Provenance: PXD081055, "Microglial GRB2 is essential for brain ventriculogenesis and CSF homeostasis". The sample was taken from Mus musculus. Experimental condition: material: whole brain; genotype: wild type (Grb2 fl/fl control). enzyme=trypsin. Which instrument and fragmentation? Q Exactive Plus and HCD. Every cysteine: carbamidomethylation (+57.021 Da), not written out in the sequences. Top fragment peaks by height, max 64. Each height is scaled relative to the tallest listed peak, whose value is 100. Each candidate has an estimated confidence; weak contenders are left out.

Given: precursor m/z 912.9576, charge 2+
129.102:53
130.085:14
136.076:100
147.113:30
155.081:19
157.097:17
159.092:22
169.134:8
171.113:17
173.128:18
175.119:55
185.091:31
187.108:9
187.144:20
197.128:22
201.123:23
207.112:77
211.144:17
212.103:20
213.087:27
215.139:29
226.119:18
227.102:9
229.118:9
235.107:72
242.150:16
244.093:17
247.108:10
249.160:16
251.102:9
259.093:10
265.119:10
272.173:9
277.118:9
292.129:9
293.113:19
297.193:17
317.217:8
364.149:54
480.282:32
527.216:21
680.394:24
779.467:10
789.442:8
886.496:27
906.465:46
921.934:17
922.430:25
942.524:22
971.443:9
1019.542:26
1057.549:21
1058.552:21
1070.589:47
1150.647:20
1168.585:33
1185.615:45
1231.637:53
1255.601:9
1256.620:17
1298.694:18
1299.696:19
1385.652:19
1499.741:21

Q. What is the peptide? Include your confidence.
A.
1. SFEYIQDYVSIYGLK - confident

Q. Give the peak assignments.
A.
- y1+, 147.113
- y3+, 317.217
- y4+, 480.282
- y6+, 680.394
- y7+, 779.467
- y8+, 942.524
- y9+, 1057.549
- y10+, 1185.615
- y11+, 1298.694
- b2+, 235.107
- b3+, 364.149
- b4+, 527.216
- y1-H2O+, 129.102
- y1-NH3+, 130.085
- y10-NH3+, 1168.585
- a2+, 207.112
- immonium Y, 136.076
- y9+ isotope, 1058.552
- y11+ isotope, 1299.696

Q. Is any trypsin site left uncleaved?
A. None.

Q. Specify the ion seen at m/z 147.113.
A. The ion y1+ gives the peak at m/z 147.113; it corresponds to the last residue (K), charge 1+.

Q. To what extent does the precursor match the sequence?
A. Referenced to the computed m/z of 912.9564, the error is +1.4 ppm.

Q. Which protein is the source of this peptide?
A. WASH complex subunit 5 (Washc5, Q8C2E7), residues 754 to 768.